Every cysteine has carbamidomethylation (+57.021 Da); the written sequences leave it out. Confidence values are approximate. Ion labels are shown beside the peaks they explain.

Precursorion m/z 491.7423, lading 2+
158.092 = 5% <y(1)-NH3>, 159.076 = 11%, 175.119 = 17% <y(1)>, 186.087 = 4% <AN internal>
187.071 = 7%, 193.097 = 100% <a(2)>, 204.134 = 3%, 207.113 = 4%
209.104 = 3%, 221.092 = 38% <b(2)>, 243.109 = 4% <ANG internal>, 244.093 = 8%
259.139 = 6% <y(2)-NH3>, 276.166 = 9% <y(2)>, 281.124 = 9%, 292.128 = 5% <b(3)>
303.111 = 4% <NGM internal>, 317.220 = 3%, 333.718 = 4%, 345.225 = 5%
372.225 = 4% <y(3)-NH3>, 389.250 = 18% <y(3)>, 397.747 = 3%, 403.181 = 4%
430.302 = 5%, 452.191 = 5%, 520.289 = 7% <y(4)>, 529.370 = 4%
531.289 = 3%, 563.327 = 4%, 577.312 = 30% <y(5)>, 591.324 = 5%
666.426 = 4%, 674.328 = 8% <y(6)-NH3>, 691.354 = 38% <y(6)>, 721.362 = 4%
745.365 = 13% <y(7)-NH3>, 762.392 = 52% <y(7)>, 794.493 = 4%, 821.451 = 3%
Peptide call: GYANGMLTR (very strong)
Chemical formula: C41H67N13O13S
Calculated mass: 981.4702 Da
Error: -0.2 ppm
Bond coverage: 7 of 8
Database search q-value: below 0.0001
Precursor neutral mass: 981.470 Da
Further peaks fit a co-eluting peptide: DAGAHVLGLK (2+), giving 187.071 [b(2)], 244.093 [b(3)], 317.220 [y(3)], 430.302 [y(4)], 452.191 [b(5)], 529.370 [y(5)], 666.426 [y(6)], 721.362 [b(8)]

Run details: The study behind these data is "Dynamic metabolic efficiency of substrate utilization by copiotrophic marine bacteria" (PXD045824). The study covers Alteromonas macleodii and Ruegeria pomeroyi DSS-3. Conditions of this sample: strain: DSS-3; material: cells; medium: acetate. The peptides result from digestion with trypsin. Instrument: Orbitrap Fusion.